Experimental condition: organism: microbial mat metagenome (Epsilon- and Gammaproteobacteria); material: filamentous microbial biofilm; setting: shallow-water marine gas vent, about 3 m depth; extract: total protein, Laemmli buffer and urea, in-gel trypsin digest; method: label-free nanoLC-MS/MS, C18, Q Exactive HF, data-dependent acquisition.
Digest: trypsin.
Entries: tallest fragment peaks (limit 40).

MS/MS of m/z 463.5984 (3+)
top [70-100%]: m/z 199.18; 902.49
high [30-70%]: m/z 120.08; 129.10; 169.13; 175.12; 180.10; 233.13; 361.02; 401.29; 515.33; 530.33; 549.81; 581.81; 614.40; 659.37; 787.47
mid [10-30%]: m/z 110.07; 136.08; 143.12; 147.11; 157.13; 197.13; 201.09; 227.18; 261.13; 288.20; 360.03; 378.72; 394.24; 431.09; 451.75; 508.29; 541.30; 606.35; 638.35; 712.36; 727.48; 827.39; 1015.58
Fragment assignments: 175.12: y1; 288.20: y2; 401.29: y3; 530.33: y4; 659.37: y5; 787.47: y6; 394.24: y6^2; 902.49: y7; 451.75: y7^2; 1015.58: y8; 508.29: y8^2; 581.81: y9^2; 638.35: y10^2; 227.18: b2; 549.81: y9-CH4SO^2; 606.35: y10-CH4SO^2; 199.18: a2; 233.13: LM[Oxidation]-CO internal; 261.13: LM[Oxidation] internal
ID: LLM[Oxidation]IDKEELLR [99%]
Modified residues: oxidation on M3
Bond coverage: 10 of 10
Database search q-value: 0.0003
Observed mass: 1387.773 Da